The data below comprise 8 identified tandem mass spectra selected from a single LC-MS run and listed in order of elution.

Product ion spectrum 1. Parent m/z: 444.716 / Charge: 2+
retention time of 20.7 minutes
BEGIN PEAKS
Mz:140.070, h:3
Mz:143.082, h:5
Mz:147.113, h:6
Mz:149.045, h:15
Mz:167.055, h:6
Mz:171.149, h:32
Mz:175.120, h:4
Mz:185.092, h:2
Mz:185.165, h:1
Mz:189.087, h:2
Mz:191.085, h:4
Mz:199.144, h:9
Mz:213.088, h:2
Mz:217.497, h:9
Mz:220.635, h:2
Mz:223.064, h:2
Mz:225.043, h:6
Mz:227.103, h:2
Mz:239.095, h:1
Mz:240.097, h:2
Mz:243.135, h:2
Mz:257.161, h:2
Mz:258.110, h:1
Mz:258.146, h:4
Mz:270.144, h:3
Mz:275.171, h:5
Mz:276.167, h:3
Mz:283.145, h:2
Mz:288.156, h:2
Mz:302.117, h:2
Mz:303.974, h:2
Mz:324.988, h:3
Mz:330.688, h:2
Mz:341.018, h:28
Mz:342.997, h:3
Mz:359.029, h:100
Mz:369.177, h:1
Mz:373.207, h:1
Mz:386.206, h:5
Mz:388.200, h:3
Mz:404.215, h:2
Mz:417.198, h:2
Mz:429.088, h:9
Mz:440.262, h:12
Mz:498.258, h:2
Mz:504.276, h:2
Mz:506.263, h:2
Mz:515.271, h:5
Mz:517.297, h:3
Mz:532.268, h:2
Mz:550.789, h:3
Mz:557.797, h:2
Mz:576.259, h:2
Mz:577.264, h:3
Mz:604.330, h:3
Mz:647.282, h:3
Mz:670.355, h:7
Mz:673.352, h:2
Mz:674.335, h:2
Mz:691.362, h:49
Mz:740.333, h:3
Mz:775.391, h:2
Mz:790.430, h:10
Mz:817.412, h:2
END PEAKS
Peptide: SMTEPPAR
Confidence: 0.90
Chemical formula: C36H61N11O13S
Monoisotopic mass: 887.4171 Da
Share of listed intensity explained: 7%
Annotated peaks:
440.262 → y4
670.355 → y6
175.120 → y1
191.085 → a2
220.635 → y4(2+)
302.117 → b3-H2O

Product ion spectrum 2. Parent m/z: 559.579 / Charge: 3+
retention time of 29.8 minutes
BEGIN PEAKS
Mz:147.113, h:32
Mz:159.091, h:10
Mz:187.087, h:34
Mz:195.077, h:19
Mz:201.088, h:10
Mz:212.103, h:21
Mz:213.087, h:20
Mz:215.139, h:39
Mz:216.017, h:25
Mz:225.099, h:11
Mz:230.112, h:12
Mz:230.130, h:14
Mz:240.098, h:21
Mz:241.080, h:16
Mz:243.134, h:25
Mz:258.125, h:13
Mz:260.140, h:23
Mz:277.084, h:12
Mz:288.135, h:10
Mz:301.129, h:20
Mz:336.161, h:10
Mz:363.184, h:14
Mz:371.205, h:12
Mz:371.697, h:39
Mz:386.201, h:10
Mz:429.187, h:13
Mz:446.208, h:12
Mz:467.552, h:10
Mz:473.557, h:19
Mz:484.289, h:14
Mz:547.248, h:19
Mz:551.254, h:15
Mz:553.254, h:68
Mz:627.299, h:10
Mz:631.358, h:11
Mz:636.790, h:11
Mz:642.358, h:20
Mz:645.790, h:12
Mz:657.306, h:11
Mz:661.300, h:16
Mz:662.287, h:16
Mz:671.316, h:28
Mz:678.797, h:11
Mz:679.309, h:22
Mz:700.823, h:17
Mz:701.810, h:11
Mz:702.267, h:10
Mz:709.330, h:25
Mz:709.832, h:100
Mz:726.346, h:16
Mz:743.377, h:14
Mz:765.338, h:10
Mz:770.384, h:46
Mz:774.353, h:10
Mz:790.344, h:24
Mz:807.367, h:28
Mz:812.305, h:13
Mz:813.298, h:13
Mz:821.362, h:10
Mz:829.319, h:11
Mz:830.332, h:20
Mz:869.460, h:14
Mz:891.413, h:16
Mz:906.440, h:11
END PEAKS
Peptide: AWM[+15.9949]EENEEGTHSLK
Confidence: 0.90
Chemical formula: C70H105N19O27S
Monoisotopic mass: 1675.7148 Da
Share of listed intensity explained: 10%
Annotated peaks:
147.113 → y1
642.358 → y6
484.289 → y4
230.130 → a2
258.125 → b2
636.790 → y11(2+)
159.091 → imm W
386.201 → y7(2+)
Probable second peptide in the scan: LEYHQVVQQM[+15.9949]EQK/3 at m/z 559.27, with b2 243.134, y4 551.254, b5 671.316, y5 679.309, b6 770.384, y6 807.367, y7 906.440

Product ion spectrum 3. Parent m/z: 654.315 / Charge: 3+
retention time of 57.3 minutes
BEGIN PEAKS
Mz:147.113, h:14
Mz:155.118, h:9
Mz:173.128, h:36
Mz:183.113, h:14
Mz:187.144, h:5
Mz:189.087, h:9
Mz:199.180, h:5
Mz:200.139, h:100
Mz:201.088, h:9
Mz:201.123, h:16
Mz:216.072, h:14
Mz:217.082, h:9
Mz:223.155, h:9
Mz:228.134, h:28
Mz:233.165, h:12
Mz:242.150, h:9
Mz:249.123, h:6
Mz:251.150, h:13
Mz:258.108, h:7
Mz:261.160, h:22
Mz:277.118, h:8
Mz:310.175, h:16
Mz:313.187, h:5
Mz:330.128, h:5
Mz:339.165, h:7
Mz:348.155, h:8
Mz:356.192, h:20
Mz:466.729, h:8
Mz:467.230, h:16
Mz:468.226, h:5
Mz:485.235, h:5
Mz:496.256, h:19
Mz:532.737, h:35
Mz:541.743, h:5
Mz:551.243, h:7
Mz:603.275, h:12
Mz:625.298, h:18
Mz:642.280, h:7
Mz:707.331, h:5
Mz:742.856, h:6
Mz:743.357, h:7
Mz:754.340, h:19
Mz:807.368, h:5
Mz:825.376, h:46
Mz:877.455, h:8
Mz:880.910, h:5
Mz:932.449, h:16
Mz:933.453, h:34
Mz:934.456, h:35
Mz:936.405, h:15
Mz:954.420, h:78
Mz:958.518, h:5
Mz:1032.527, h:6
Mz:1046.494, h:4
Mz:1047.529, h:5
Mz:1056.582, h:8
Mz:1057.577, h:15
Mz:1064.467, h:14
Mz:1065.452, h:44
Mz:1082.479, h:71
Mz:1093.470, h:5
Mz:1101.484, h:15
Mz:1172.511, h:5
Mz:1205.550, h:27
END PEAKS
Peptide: TVFEALQAPAC[+57.0215]HENM[+15.9949]VK
Confidence: 0.90
Chemical formula: C84H133N23O27S2
Monoisotopic mass: 1959.9183 Da
Share of listed intensity explained: 14%
Annotated peaks:
173.128 → a2
201.123 → b2
1101.484 → y9
183.113 → b2-H2O
147.113 → y1
743.357 → y13(2+) 13C
551.243 → y9(2+)
642.280 → y11-NH3(2+)
742.856 → y13(2+)
1172.511 → y10
880.910 → y15(2+)
807.368 → y14(2+)
707.331 → y12(2+)
Probable second peptide in the scan: NLQEAEEWYK/2 at m/z 655.31, with b2 228.134, y2 310.175, b3 356.192, b4 485.235, y3 496.256, y4 625.298, y5 754.340, y6 825.376, y7 954.420, y8 1082.479

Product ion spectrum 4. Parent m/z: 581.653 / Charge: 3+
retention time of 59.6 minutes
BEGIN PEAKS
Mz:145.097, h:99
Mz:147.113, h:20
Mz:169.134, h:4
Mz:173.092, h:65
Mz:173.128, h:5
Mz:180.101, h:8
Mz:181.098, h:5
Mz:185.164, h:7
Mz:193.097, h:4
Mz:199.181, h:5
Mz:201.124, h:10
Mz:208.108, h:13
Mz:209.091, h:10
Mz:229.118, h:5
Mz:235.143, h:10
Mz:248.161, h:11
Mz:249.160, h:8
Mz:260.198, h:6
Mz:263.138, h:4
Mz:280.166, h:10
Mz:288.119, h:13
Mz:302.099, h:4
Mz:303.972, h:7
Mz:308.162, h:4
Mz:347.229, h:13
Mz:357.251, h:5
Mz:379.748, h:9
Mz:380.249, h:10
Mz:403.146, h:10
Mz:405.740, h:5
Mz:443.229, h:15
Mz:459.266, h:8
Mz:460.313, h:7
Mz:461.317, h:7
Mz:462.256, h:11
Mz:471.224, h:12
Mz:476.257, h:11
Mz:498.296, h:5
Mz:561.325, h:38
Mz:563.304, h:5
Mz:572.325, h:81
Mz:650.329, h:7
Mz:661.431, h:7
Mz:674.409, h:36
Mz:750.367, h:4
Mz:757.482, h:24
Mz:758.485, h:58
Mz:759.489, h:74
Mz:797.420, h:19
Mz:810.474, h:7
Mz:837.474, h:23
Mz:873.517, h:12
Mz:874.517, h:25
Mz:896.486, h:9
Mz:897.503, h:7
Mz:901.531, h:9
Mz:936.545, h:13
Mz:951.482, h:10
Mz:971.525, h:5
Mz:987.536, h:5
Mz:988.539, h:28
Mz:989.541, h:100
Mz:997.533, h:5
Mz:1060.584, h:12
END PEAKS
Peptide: GIPHSASPVSPDQIPLK
Confidence: 0.90
Chemical formula: C78H127N21O24
Monoisotopic mass: 1741.9363 Da
Share of listed intensity explained: 5%
Annotated peaks:
147.113 → y1
897.503 → y8
810.474 → y7
650.329 → b7
260.198 → y2
357.251 → y3
405.740 → y7(2+)
Probable second peptide in the scan: QPVYIVDVTK/2 at m/z 581.33, with y2 248.161, y3 347.229, y4 462.256, y5 561.325, y6 674.409, y7 837.474, y8 936.545

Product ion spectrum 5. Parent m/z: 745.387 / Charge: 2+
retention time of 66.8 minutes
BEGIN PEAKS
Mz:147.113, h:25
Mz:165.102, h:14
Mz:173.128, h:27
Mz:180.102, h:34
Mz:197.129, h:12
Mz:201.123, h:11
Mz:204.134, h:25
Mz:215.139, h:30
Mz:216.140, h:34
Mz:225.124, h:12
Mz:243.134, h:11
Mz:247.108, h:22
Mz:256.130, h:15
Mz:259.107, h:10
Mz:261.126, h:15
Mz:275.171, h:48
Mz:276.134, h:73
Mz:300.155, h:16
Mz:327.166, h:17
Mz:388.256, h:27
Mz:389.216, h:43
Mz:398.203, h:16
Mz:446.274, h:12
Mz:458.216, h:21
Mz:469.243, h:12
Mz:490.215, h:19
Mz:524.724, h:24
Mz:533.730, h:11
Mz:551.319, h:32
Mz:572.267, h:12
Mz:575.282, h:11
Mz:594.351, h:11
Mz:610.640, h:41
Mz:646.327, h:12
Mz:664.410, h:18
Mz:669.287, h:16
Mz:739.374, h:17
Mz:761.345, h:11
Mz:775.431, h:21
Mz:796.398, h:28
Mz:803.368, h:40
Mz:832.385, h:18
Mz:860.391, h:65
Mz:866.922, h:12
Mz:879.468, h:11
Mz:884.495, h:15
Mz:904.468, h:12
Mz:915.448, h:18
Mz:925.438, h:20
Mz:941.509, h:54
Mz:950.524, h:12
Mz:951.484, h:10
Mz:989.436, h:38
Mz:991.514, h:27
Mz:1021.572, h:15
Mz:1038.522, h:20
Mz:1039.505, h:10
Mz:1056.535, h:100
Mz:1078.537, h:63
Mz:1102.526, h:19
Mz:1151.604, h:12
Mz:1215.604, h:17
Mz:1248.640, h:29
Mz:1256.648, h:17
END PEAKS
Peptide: GKSLDQC[+57.0215]AEILQK
Confidence: 0.90
Chemical formula: C62H108N18O22S
Monoisotopic mass: 1488.7606 Da
Share of listed intensity explained: 17%
Annotated peaks:
860.391 → b8
275.171 → y2
989.436 → b9
388.256 → y3
147.113 → y1
1102.526 → b10
1215.604 → b11
256.130 → b3-NH3
Probable second peptide in the scan: IM[+15.9949]KGEADAM[+15.9949]SLDGGYLYIAGK/3 at m/z 745.69, with y2 204.134, b2 261.126, y5 551.319, b5 575.282, b6 646.327, b7 761.345, b8 832.385, y9 941.509, y10 1056.535, y12 1256.648

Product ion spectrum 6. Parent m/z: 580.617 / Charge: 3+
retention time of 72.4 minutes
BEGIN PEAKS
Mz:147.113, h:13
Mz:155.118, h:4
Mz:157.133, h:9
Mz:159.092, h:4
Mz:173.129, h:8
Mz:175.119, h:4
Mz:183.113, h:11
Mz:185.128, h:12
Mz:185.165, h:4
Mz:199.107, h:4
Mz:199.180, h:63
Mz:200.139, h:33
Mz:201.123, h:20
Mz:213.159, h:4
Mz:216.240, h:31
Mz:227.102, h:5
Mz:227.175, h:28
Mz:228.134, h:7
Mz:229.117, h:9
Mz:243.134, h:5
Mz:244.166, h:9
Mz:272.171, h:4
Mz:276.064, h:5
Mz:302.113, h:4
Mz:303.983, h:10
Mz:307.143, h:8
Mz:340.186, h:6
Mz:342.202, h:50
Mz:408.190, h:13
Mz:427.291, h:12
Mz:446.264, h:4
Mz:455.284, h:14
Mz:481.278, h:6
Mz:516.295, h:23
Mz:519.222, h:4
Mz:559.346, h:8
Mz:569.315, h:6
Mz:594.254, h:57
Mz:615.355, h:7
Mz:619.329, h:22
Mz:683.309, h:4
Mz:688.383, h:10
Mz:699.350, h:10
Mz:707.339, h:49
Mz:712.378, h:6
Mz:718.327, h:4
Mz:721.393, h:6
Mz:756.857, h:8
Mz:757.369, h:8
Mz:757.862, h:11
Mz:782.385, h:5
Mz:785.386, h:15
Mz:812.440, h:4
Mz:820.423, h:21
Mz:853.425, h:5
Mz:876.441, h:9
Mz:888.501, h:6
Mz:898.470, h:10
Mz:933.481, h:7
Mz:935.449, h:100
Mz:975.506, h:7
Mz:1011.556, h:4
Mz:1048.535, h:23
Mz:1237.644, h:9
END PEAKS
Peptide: NLDC[+57.0215]PELISEFM[+15.9949]KK
Confidence: 0.99
Chemical formula: C75H122N18O25S2
Monoisotopic mass: 1738.8270 Da
Share of listed intensity explained: 16%
Annotated peaks:
200.139 → a2
619.329 → y10(2+)
785.386 → y6
147.113 → y1
898.470 → y7
699.350 → y11(2+)
1237.644 → y10
756.857 → y12(2+)
228.134 → b2
721.393 → y6-CH4SO
569.315 → y4
1011.556 → y8
Probable second peptide in the scan: ILDILGETC[+57.0215]K/2 at m/z 581.31, with b2 227.175, y2 307.143, b3 342.202, y3 408.190, b4 455.284, y5 594.254, y6 707.339, y7 820.423, y8 935.449, y9 1048.535

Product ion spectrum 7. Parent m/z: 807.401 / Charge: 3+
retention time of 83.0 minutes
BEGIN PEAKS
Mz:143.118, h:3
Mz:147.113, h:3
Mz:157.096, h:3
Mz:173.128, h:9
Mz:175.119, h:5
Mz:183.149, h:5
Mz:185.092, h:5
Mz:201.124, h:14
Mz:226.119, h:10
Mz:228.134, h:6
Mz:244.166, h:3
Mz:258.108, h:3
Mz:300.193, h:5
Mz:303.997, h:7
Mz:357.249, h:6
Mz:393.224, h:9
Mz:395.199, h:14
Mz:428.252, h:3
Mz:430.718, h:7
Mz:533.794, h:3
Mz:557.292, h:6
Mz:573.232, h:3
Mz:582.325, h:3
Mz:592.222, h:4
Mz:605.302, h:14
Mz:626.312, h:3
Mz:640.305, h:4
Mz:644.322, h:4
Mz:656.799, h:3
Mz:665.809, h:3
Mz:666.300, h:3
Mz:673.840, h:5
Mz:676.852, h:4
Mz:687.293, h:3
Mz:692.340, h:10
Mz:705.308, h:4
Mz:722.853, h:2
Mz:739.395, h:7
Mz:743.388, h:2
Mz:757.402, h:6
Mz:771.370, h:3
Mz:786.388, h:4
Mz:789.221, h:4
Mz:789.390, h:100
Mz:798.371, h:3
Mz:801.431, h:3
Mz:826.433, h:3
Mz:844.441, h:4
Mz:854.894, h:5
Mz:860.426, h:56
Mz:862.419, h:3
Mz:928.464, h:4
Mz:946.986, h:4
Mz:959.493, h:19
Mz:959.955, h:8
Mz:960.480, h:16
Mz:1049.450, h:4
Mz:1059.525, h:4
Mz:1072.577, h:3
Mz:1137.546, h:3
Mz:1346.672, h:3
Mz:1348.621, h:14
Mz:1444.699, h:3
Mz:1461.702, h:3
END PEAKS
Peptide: SLVQESLSTNSSDLVAPSPDAFR
Confidence: 0.99
Chemical formula: C103H166N28O39
Monoisotopic mass: 2419.1867 Da
Share of listed intensity explained: 71%
Annotated peaks:
789.390 → y7
860.426 → y8
959.493 → y9
395.199 → y7(2+)
605.302 → y5
201.124 → b2
1348.621 → b13
692.340 → y6
393.224 → y3
173.128 → a2
430.718 → y8(2+)
739.395 → b7-H2O
557.292 → b5
757.402 → b7
228.134 → VQ internal
300.193 → b3
185.092 → PS internal
175.119 → y1
644.322 → b6
844.441 → b8
928.464 → b9-NH3
1059.525 → b10
626.312 → b6-H2O
258.108 → QE internal
428.252 → b4
826.433 → b8-H2O
1072.577 → y10
1461.702 → b14
157.096 → PS-CO internal
771.370 → y7-H2O

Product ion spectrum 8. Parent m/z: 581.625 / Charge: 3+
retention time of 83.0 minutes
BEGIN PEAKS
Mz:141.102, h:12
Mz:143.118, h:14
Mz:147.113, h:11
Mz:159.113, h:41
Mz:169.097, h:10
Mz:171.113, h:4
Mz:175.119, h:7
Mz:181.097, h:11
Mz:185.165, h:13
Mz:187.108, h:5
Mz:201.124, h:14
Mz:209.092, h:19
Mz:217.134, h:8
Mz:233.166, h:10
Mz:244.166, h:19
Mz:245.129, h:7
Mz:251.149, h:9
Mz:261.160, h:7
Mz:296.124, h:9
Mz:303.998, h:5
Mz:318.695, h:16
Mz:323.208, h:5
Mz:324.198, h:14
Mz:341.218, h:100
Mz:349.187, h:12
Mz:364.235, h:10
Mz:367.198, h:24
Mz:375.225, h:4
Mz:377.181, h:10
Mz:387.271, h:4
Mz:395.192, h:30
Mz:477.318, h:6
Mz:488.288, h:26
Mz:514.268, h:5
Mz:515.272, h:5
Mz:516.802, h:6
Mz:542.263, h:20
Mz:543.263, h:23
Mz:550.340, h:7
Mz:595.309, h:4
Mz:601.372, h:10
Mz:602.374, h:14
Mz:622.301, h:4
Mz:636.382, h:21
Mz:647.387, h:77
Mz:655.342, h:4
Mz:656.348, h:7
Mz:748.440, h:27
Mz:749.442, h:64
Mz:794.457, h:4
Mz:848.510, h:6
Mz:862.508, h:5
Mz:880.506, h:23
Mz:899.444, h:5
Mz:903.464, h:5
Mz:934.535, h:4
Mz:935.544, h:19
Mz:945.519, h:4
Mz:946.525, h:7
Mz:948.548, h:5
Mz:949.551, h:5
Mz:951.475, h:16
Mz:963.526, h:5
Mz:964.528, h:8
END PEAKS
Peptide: GLTDLMNVC[+57.0215]QHVLDK
Confidence: 0.90
Chemical formula: C73H123N21O24S2
Monoisotopic mass: 1741.8491 Da
Share of listed intensity explained: 7%
Annotated peaks:
244.166 → a3
143.118 → a2
147.113 → y1
899.444 → y7
171.113 → b2
375.225 → y3
622.301 → y10(2+)
Probable second peptide in the scan: IHLISTQSTIPYVLR/3 at m/z 581.01, with y1 175.119, b2 251.149, b3 364.235, y3 387.271, b4 477.318, y5 647.387, y8 948.548

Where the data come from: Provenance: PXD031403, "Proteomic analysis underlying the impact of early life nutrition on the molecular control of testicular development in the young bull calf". This one is from Bos taurus. Recorded for this sample: material: testes parenchyma. Proteins were cut into peptides with trypsin. Instrument: Q Exactive, HCD.